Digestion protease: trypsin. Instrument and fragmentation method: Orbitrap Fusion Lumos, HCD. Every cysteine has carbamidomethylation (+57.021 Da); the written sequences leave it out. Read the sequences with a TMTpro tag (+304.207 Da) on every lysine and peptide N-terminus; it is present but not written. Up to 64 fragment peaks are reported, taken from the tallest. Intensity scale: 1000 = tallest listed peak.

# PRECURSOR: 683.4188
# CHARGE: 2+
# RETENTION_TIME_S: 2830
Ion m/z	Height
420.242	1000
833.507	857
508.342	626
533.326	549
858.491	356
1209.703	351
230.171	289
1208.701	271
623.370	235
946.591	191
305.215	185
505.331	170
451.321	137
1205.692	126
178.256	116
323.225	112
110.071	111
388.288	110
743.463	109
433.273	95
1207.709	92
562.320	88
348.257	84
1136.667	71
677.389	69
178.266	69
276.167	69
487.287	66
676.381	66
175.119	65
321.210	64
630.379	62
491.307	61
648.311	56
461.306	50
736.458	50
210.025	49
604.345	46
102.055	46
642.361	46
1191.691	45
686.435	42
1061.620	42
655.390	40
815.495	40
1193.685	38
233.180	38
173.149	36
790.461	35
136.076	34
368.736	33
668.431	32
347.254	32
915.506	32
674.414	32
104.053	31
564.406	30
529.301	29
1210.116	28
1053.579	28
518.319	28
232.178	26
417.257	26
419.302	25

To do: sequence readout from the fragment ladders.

At charge 2+, a precursor m/z of 683.4188 gives a neutral mass of 1364.823 Da.

For the y series, read from the C-terminus and start from water plus a proton (19.018):
y1 451.321: +432.303 = K(+304.21)
y2 508.342: +57.021 = G
y3 623.370: +115.028 = D
y4 736.458: +113.088 = L/I
y5 833.507: +97.049 = P
y6 946.591: +113.084 = L/I
Mass difference, last y ion to MH+: 419.24 = D with the terminal +304.21

Starting from a proton (1.007), the b series reads from the N-terminus:
b1 420.242: +419.235 = D with the terminal +304.21
b2 533.326: +113.084 = L/I
b3 630.379: +97.053 = P
b4 743.463: +113.084 = L/I
b5 858.491: +115.028 = D
b6 915.506: +57.015 = G
(MH+ - H2O) less the final b ion: 432.31 = K(+304.21)

Matched to DIPIDGK, 1364.816 Da calc. These steps cannot tell L from I.

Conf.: 99%
Ions assigned: 305.215 whole tag, 417.257 y5²⁺, 420.242 b1, 451.321 y1, 505.331 a2, 508.342 y2, 533.326 b2, 623.370 y3, 630.379 b3, 674.414 prec-H2O²⁺, 736.458 y4, 743.463 b4, 815.495 y5-H2O, 833.507 y5, 858.491 b5, 915.506 b6, 946.591 y6